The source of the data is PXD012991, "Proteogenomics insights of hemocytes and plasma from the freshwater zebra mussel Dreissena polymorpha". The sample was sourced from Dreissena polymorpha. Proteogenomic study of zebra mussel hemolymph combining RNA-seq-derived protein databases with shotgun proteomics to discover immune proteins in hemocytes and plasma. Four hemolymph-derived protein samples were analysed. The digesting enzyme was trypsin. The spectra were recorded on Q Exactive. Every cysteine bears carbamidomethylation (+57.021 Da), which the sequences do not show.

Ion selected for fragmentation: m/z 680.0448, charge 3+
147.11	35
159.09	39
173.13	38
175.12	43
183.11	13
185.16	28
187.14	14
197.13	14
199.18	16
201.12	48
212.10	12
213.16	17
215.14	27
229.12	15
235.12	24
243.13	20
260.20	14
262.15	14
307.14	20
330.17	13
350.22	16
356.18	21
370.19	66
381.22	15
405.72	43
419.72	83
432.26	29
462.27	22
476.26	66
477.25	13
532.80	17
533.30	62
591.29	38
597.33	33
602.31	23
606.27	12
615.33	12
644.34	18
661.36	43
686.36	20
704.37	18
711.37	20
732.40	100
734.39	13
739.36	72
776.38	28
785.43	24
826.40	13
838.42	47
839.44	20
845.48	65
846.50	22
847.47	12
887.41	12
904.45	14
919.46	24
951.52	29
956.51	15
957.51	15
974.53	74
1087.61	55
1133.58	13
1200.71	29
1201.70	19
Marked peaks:
* 175.12 = y1
* 262.15 = y2
* 432.26 = y4
* 533.30 = y5
* 661.36 = y6
* 732.40 = y7
* 845.48 = y8
* 974.53 = y9
* 1087.61 = y10
* 213.16 = b2
* 350.22 = b3
* 602.31 = b5
* 739.36 = b6
* 370.19 = b6++
* 419.72 = b7++
* 951.52 = b8
* 476.26 = b8++
* 532.80 = b9++
* 597.33 = b10++
* 644.34 = y6-NH3
* 956.51 = y9-H2O
* 957.51 = y9-NH3
* 185.16 = a2
* 711.37 = a6
* 173.13 = int(LS-CO)
* 183.11 = int(LS-H2O)
* 201.12 = int(LS)
* 215.14 = int(IE-CO)
* 243.13 = int(IE)
Best candidate: LVHHDHVLIELAQTGLSR (prob. 0.99)
Formula: C90H148N28O26 | Explained intensity: 61% | Cleavages seen: 14 of 17 | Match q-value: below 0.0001